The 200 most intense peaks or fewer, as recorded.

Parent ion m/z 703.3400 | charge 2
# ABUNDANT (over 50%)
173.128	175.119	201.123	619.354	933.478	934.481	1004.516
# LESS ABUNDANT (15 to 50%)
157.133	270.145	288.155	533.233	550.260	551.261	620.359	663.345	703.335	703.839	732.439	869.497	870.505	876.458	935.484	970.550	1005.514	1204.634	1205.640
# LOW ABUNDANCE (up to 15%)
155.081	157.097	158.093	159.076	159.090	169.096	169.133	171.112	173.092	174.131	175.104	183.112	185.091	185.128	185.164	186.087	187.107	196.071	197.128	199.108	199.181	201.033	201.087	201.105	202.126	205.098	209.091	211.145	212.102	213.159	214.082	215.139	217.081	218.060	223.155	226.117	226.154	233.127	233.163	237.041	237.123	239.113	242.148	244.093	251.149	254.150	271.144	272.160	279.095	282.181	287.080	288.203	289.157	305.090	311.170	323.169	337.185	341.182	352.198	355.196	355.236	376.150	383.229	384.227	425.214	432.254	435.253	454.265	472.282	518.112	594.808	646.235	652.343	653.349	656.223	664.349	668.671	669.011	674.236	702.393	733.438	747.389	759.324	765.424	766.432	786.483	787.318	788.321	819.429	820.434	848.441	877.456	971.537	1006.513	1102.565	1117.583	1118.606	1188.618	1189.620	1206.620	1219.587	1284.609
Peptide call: GC[Carbamidomethyl]SMTHLPSFIR 99%
Modified residues: carbamidomethylation on C2
Intensity explained: 28%
Cleavages seen: 8 of 11
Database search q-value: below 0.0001
Protein: Glutathione-dependent peroxiredoxin (SPO3736, Q5LM28)
Location: 47-58
Species: Ruegeria pomeroyi
Measured neutral mass: 1404.665 Da
Stretches of unproven order: G1-C2, P8-F10
Labelled peaks: 158.09 y1-17, 175.12 y1, 218.06 b2, 287.08 b3-18, 288.20 y2, 305.09 b3, 352.20 internal-THL, 435.25 y7^2, 594.81 y10^2, 619.35 y5, 620.36 y5 M+1, 656.22 b6-18, 674.24 b6, 703.34 prec^2, 703.84 prec^2 M+1, 732.44 y6, 733.44 y6 M+1, 759.32 a7, 787.32 b7, 788.32 b7 M+1, 869.50 y7, 870.51 y7 M+1, 970.55 y8, 1188.62 y10, 1189.62 y10 M+1

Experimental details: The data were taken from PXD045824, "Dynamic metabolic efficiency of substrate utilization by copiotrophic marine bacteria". The study's record names Alteromonas macleodii and Ruegeria pomeroyi DSS-3. The sample: strain: DSS-3; material: cells; medium: acetate. Proteolysis was carried out with trypsin. Acquisition instrument: Orbitrap Fusion.